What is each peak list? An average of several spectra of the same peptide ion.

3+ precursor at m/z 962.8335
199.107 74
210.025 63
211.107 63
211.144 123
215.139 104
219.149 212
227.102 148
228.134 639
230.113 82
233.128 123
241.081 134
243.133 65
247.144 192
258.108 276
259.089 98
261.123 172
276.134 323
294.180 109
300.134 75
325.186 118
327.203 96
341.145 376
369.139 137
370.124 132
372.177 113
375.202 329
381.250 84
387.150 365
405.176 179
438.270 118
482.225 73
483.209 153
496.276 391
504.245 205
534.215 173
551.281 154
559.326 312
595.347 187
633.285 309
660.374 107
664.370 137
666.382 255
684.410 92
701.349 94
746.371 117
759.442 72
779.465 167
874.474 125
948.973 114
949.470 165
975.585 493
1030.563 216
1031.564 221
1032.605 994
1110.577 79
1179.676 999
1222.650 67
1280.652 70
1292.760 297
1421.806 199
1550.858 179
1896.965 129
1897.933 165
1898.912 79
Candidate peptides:
#1 LFGQN[+0.9840]NMRVFQEEIFGPVLAVTTFK	possible
#2 LFGQNN[+0.9840]MRVFQEEIFGPVLAVTTFK	unlikely
Same sequence; the site is what is uncertain.
Interpreted peaks (best match): 294.180 y2; 496.276 y4; 595.347 y5; 666.382 y6; 779.465 y7; 975.585 y9; 1032.605 y10; 1179.676 y11; 1292.760 y12; 1421.806 y13; 1550.858 y14; 369.139 internal-QEE-H2O; 372.177 internal-EEI; 375.202 internal-VFQ; 381.250 internal-PVLA; 387.150 internal-QEE; 405.176 internal-FQE; 504.245 internal-VFQE; 534.215 internal-FQEE

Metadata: Species sampled: Escherichia coli. Fragmented using HCD.